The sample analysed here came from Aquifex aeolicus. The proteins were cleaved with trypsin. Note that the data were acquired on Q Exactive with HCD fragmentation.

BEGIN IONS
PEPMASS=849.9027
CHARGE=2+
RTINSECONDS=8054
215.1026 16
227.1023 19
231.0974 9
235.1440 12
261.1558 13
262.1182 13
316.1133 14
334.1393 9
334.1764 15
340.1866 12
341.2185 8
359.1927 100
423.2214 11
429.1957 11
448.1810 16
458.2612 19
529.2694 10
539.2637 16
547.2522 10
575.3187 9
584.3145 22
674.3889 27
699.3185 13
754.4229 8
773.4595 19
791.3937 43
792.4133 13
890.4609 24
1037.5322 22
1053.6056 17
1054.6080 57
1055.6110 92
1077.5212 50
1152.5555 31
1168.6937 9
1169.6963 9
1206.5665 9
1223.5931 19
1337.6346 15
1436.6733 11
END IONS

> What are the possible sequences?
* VDFNADFVGFEVPDK, very strong

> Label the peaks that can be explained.
215.1026 [b2]; 334.1393 [internal ADF]; 334.1764 [a3]; 359.1927 [y3]; 448.1810 [internal DFNA]; 458.2612 [y4]; 547.2522 [b5]; 791.3937 [y7]; 890.4609 [y8]; 1037.5322 [y9]; 1152.5555 [y10]; 1206.5665 [y11-NH3]; 1223.5931 [y11]; 1337.6346 [y12]

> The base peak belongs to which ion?
The signal at m/z 359.1927 is annotated y3: the last 3 residues (PDK), charge 1+.